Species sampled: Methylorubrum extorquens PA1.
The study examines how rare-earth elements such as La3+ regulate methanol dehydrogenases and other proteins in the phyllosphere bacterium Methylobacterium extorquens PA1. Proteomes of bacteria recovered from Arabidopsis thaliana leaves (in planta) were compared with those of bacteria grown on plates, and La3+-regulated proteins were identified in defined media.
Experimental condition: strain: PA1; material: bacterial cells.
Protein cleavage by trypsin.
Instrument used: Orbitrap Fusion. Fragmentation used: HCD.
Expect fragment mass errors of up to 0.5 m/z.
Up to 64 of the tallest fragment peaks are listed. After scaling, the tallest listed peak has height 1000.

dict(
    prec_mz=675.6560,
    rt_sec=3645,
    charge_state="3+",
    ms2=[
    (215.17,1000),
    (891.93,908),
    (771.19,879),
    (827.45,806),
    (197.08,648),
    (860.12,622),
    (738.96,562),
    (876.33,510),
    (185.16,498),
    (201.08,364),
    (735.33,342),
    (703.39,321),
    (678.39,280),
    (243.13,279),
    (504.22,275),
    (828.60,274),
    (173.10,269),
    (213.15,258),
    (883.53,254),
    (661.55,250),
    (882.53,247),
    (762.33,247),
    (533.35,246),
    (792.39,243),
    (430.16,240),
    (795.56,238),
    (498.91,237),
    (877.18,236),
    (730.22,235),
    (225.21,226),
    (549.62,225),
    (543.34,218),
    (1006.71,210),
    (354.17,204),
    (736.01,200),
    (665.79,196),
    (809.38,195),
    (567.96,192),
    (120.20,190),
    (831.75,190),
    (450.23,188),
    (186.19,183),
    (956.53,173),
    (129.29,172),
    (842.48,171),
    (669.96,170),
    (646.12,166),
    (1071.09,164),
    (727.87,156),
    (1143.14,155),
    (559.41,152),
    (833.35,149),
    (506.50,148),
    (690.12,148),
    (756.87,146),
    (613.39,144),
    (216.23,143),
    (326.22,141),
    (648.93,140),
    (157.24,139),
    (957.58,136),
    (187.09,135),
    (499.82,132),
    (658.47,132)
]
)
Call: EIELADRFENM(ox)GAQMVR, probability 70% or EIELADRFENMGAQM(ox)VR, probability 20%
The peaks do not settle the modification site.
Precursor neutral mass: 2023.946 Da
Annotation for the leading candidate: imm. F = 120.20, y1-H2O = 157.24, a2 = 215.17, b2-H2O = 225.21, b2 = 243.13, b3-H2O = 354.17, y4 = 533.35, b9-H2O++ = 543.34, y6 = 661.55, p-H2O+++ = 669.96, y12++ = 735.33, y13++ = 771.19, b7-H2O = 809.38, b7 or y14++ = 827.45, b15++ = 876.33, y15++ = 891.93, b8-H2O = 956.53